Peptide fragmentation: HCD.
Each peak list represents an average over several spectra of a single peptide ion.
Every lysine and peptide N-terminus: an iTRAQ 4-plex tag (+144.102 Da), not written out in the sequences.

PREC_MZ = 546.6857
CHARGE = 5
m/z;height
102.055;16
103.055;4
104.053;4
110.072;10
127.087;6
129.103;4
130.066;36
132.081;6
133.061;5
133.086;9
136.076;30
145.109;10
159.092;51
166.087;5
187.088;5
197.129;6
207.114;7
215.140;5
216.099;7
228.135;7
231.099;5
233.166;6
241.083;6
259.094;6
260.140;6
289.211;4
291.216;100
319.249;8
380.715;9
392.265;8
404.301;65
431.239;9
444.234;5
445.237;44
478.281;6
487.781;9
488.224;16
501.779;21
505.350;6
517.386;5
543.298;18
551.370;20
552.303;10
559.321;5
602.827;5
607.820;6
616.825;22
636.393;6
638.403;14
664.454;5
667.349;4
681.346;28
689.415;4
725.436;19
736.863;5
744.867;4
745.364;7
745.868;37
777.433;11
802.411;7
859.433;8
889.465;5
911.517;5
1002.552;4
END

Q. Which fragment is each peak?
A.
| m/z | ion |
|---|---|
| 102.055 | E immonium |
| 145.109 | cleaved tag |
| 159.092 | W immonium |
| 197.129 | internal-IT-H2O |
| 215.140 | internal-IT |
| 216.099 | internal-NT |
| 228.135 | internal-LN |
| 231.099 | internal-TE |
| 241.083 | internal-EE-H2O |
| 259.094 | internal-EE |
| 291.216 | y(1) |
| 380.715 | b(4)²⁺ |
| 404.301 | y(2) |
| 445.237 | b(5)²⁺ |
| 488.224 | b(3) |
| 501.779 | b(6)²⁺ |
| 551.370 | y(3) |
| 552.303 | b(7)²⁺ |
| 607.820 | b(8)-H2O²⁺ |
| 616.825 | b(8)²⁺ |
| 638.403 | y(4) |
| 681.346 | b(9)²⁺ |
| 725.436 | y(5) |
| 736.863 | b(10)-H2O²⁺ |
| 745.868 | b(10)²⁺ |
| 802.411 | b(11)²⁺ |
| 859.433 | b(12)²⁺ |
| 889.465 | b(5) |
| 911.517 | y(6) |
| 1002.552 | b(6) |

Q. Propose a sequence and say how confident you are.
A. {"NNDKEITEEELNTWSSFLK": "firm"}

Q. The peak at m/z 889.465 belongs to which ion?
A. The ion observed at m/z 889.465 is b(5). It represents the first 5 residues (NNDKE), charge 1+.